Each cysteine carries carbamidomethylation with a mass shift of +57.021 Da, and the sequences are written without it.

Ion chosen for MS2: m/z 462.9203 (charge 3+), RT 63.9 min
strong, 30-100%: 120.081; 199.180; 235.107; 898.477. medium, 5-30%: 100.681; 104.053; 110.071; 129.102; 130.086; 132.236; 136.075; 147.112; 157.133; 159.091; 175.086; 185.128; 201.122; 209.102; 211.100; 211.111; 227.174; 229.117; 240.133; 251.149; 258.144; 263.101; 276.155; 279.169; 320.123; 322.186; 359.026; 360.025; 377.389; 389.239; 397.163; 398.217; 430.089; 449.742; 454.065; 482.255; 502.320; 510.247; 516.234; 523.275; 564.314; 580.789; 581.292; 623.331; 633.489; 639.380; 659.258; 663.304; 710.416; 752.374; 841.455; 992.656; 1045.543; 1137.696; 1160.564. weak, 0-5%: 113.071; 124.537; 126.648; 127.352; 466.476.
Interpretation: LIDFGMAHILEK (prob. 0.99)
Molecular formula: C64H103N15O17S
Monoisotopic mass: 1385.7377 Da
Precursor error: +1.0 ppm
Bonds covered: 10 of 11
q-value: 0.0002
Source protein: Titin-like isoform X3 (LOC116288075, A0A6P8HDK5)
Residues: 14024-14035
Precursor neutral mass: 1385.739 Da
Stretches of unproven order: none
Interpreted peaks:
  104.053 immonium M
  110.071 immonium H
  120.081 immonium F
  129.102 y1-H2O+
  130.086 y1-NH3+
  147.112 y1+
  199.180 a2+
  201.122 internal ID-CO
  209.102 internal AH
  227.174 b2+
  229.117 internal ID
  235.107 internal DF-CO
  251.149 internal HI
  258.144 y2-H2O+
  263.101 internal DF
  276.155 y2+
  320.123 internal DFG
  322.186 internal AHI
  389.239 y3+
  397.163 internal GMAH
  449.742 y8++
  502.320 y4+
  523.275 y9++
  580.789 y10++
  581.292 y10++ 13C
  639.380 y5+
  710.416 y6+
  841.455 y7+
  898.477 y8+
  1045.543 y9+
  1160.564 y10+

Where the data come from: Organism: Actinia fragacea. Conditions of this sample: material: nematocysts; extract: SDT buffer protein extract, trypsin digest. The enzyme used for digestion was trypsin. Mass spectrometer: Q Exactive HF.